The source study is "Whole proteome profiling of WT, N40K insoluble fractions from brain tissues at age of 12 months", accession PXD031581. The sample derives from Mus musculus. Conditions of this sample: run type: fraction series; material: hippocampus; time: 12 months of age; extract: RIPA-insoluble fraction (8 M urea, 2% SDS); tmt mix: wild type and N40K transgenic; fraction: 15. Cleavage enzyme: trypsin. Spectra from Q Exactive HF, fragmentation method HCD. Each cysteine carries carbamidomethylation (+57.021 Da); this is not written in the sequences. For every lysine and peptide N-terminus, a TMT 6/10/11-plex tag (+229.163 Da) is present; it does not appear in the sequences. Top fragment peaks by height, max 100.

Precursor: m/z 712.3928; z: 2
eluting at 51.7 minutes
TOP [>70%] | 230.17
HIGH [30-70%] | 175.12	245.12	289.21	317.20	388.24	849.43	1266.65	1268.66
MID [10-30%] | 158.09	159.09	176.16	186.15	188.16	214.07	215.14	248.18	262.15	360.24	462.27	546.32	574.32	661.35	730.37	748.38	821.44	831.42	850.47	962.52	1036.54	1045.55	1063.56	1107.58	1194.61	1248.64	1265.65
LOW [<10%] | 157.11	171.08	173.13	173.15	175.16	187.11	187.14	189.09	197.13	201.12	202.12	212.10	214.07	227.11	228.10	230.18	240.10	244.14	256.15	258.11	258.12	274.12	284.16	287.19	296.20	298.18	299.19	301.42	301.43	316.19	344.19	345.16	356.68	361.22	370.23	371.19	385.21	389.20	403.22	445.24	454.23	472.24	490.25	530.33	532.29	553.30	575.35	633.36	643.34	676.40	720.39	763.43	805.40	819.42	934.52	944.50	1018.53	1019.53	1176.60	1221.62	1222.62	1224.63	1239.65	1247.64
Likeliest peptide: SAWSSTLTVSR
How sure: near certain, 99%
Modified residues: only the fixed ones
Molecular formula: C59[13C]4H103N16[15N]O20
Calculated monoisotopic mass: 1422.7670 Da
Precursor error: +2.9 ppm
Bonds covered: 10 of 10
Taxon: Mus musculus
Measured neutral mass: 1422.771 Da
Residues whose order the peaks leave open: none
Labelled peaks: 157.11: y1-H2O, 158.09: y1-NH3, 159.09: immonium W, 171.08: internal ST-H2O, 173.13: internal TV-CO, 175.12: y1, 187.11: internal VS, 187.14: internal TL-CO, 189.09: internal ST, 197.13: internal TL-H2O, 201.12: internal TV, 215.14: internal TL, 230.17: tag ion, 244.14: y2-H2O, 245.12: y2-NH3, 258.12: internal AW, 262.15: y2, 274.12: internal WS, 289.21: a1, 298.18: internal TLT-H2O, 316.19: internal TLT, 317.20: b1, 344.19: y3-NH3, 345.16: internal AWS, 360.24: a2, 361.22: y3, 370.23: b2-H2O, 388.24: b2, 389.20: internal SSTL, 403.22: internal STLT, 445.24: y4-NH3, 462.27: y4, 546.32: a3, 574.32: b3, 575.35: y5, 633.36: a4, 643.34: b4-H2O, 661.35: b4, 676.40: y6, 720.39: a5, 730.37: b5-H2O, 748.38: b5, 763.43: y7, 821.44: a6, 831.42: b6-H2O, 849.43: b6, 850.47: y8, 934.52: a7, 944.50: b7-H2O, 962.52: b7, 1018.53: y9-H2O, 1036.54: y9, 1045.55: b8-H2O, 1063.56: b8, 1107.58: y10